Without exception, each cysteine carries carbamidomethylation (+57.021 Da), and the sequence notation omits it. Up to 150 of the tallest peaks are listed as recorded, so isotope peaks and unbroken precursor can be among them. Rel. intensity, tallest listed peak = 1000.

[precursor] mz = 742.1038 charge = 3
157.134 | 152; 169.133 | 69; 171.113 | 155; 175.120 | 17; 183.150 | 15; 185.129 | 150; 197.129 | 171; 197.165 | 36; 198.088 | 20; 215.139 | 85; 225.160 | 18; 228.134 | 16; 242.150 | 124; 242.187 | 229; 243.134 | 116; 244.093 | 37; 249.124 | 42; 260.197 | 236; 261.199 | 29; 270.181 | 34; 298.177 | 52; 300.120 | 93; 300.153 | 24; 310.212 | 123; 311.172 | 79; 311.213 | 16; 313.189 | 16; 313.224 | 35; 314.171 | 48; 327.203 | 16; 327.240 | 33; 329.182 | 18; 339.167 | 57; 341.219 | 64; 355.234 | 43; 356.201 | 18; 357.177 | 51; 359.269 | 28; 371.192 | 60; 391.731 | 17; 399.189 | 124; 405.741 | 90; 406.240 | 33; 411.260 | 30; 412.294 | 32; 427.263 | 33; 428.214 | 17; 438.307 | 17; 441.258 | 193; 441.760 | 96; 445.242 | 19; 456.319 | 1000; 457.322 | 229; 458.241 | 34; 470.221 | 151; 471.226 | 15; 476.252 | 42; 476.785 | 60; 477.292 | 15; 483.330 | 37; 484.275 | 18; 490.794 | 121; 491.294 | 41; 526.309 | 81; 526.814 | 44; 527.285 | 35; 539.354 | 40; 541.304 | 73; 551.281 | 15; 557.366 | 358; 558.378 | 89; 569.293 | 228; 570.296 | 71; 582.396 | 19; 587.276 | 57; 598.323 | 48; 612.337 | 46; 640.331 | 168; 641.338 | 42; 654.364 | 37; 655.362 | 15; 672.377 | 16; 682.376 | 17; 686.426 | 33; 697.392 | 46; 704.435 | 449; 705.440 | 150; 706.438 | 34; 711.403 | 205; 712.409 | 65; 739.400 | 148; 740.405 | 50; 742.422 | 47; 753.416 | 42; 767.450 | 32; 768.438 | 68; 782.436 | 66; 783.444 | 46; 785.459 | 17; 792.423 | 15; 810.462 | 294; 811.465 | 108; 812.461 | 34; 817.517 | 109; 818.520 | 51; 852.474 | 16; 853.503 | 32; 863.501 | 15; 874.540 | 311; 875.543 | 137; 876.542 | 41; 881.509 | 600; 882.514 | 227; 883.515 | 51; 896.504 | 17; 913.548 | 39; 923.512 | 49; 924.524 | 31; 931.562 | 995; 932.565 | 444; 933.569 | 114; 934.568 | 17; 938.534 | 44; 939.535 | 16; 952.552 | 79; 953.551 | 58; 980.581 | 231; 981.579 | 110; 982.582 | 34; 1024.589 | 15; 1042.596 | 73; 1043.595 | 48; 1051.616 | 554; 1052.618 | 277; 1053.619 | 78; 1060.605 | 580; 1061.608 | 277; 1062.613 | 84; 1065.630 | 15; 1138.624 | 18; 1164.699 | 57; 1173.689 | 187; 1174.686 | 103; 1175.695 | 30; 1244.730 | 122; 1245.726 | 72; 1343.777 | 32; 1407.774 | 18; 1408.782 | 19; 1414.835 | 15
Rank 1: LKPSDVAVAVAIEGGLFTPVLK (confidence 98%)
PTMs: none | Precursor mass error: +0.8 ppm | Bonds covered: 16 of 21 | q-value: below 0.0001 | Neutral mass: 2223.290 Da | Residues the ladder does not order: L1-K2, P3-D5, V6-A7, L21-K22
Fragment ions:
y_4+: 456.319
y_9+: 931.562
b_9+: 881.509
y_10+: 1060.605
b_11+: 1051.616
y_6+: 704.435
y_9+ 13C: 932.565
y_5+: 557.366
y_8+: 874.540
y_10+ 13C: 1061.608
b_11+ 13C: 1052.618
y_2+: 260.197
b_10+: 980.581
b_2+: 242.187
y_4+ 13C: 457.322
int(PSDVAV): 569.293
b_9+ 13C: 882.514
b_7+: 711.403
b_9++: 441.258
y_11+: 1173.689
int(PV): 197.129
int(VA): 171.113
int(AI-CO): 157.134
int(AI): 185.129
y_6+ 13C: 705.440
y_8+ 13C: 875.543
int(AVA): 242.150
int(PSDV): 399.189
int(PVL): 310.212
y_12+: 1244.730
b_10++: 490.794
int(IE): 243.134
y_9+ 13C2: 933.569
b_10+ 13C: 981.579
y_7+: 817.517
y_11+ 13C: 1174.686
b_9++ 13C: 441.760
int(PSD): 300.120
b_8++: 405.741
int(IE-CO): 215.139
y_10+ 13C2: 1062.613
b_11++: 526.309
b_11+ 13C2: 1053.619
y_10-H2O+: 1042.596
b_5+: 541.304
y_12+ 13C: 1245.726
int(PSDVAV) 13C: 570.296
int(PV-CO): 169.133
b_7+ 13C: 712.409
int(VAVA): 341.219
int(AIEG): 371.192
b_12+: 1164.699
int(TPV): 298.177
y_7+ 13C: 818.520
b_9+ 13C2: 883.515
int(IEGG): 357.177
y_10-H2O+ 13C: 1043.595
int(AIE): 314.171
b_11++ 13C: 526.814
int(AVAI): 355.234
int(FT): 249.124
b_10++ 13C: 491.294
y_8+ 13C2: 876.542
y_5-H2O+: 539.354
y_9-H2O+: 913.548
int(EGG): 244.093
y_6+ 13C2: 706.438
y_5-H2O++: 270.181
b_10+ 13C2: 982.582
b_8++ 13C: 406.240
y_6-H2O+: 686.426
y_11+ 13C2: 1175.695
int(TPVL): 411.260
y_2+ 13C: 261.199
y_3+: 359.269
int(FTPV): 445.242
b_15+ 13C: 1408.782
b_15+: 1407.774
b_7++: 356.201
b_2-NH3+: 225.160
y_4-H2O+: 438.307
y_9+ 13C3: 934.568
int(KPSD): 428.214
int(GGL): 228.134
int(KPS): 313.189
int(PVL) 13C: 311.213
y_14+: 1414.835
b_9-H2O+: 863.501

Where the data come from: organism=Paracoccus denitrificans PD1222. Experimental condition: strain: PD1222; material: cells; time: mid-exponential phase; extract: SDS lysate, tryptic peptides (SP3). The digest was prepared with trypsin. The data come from Q Exactive.